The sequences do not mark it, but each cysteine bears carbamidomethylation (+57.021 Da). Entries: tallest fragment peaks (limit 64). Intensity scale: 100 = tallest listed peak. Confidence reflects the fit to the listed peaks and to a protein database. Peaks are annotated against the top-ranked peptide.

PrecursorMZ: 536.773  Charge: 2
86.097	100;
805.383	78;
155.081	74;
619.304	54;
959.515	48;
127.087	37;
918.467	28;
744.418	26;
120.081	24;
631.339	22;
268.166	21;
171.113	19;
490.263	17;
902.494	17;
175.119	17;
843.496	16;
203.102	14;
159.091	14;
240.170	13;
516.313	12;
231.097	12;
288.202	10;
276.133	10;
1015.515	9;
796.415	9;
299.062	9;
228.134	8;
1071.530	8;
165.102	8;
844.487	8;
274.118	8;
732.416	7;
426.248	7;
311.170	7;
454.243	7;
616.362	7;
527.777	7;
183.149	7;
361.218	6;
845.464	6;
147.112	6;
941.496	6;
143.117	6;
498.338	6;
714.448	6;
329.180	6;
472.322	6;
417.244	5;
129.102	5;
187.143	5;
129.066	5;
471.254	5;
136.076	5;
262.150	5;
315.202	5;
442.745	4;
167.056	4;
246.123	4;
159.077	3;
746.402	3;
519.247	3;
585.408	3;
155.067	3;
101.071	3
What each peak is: 175.119 -> y1+, 262.150 -> y2+, 361.218 -> y3+, 490.263 -> y4+, 619.304 -> y5+, 805.383 -> y6+, 918.467 -> y7+, 1015.515 -> y8+, 155.081 -> b2+, 268.166 -> b3+, 454.243 -> b4+, 127.087 -> a2+, 240.170 -> a3+, 426.248 -> a4+, 86.097 -> imm L/I, 159.091 -> imm W
Plausible peptides:
- GPLWEEVSR (99%)
Mods: none
Chemical formula: C48H73N13O15
Bond coverage: 8 of 8
Order taken from the database: none

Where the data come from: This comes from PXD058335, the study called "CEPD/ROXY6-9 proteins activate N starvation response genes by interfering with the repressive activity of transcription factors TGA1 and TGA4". This sample is of Arabidopsis thaliana origin. The sample: strain: Col-0; material: root; treatment: biotin 150 µM, 1 h; extract: streptavidin pull-down of biotinylated proteins. Proteolytic enzyme: trypsin. The mass spectrometer was Q Exactive HF. Multiply charged fragments may be listed at their singly charged m/z, since the data were charge-deconvoluted.